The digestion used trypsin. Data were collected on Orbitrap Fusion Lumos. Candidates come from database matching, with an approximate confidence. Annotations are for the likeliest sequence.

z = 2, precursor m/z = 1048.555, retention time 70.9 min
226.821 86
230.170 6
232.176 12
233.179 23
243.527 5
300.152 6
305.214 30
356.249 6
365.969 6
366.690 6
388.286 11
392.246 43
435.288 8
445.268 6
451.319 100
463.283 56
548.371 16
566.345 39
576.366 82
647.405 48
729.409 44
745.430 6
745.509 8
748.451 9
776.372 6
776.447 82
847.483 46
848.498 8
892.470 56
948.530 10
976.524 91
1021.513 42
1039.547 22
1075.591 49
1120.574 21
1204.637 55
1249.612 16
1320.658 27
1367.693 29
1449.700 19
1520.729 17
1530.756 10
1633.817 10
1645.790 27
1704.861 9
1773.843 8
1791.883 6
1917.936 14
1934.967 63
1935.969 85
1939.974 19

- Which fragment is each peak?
  300.152 [int. AEV] | 305.214 [tag ion] | 392.246 [b1] | 435.288 [a2] | 445.268 [b2-18] | 451.319 [y1] | 463.283 [b2] | 548.371 [a3] | 566.345 [y2] | 576.366 [b3] | 647.405 [b4] | 729.409 [y3] | 748.451 [a5] | 776.447 [b5] | 847.483 [b6] | 892.470 [y4] | 948.530 [a7] | 976.524 [b7] | 1021.513 [y5] | 1039.547 [p-18^2] | 1075.591 [b8] | 1120.574 [y6] | 1204.637 [b9] | 1249.612 [y7] | 1320.658 [y8] | 1367.693 [b10] | 1449.700 [y9] | 1520.729 [y10] | 1530.756 [b11] | 1633.817 [y11] | 1645.790 [b12] | 1704.861 [y12]

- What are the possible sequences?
  (tmtpro)-SALAEAEVEYYDK(tmtpro) (confidence 0.99)

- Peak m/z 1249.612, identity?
  That's y7 at m/z 1249.612, in other words the last 7 residues (EVEYYDK), charge 1+.